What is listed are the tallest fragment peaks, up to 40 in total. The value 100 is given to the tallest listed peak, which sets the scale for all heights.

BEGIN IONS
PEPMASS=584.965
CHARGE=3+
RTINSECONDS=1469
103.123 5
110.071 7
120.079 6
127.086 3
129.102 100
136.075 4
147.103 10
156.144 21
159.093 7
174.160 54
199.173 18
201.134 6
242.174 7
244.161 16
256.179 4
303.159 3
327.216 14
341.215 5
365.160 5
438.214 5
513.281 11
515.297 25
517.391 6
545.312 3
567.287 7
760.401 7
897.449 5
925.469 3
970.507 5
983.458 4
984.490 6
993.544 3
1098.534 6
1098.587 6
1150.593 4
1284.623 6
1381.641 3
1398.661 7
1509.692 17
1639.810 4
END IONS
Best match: LLQNWNSHSQGPFPK (confidence 0.99)
PTMs: none
Share of listed intensity explained: 42%
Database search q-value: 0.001
Neutral mass: 1751.873 Da
Order taken from the database: L2-Q3, S9-Q10, G11-K15
Fragment assignments: 129.102 (y1-H2O), 1509.692 (y13-NH3), 760.401 (y7), 1398.661 (y12), 159.093 (imm W), 110.071 (imm H), 1284.623 (y11), 120.079 (imm F), 1098.534 (y10), 984.490 (y9), 897.449 (y8), 1639.810 (y14), 1381.641 (y12-NH3), 545.312 (y5)

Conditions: The digestion used trypsin.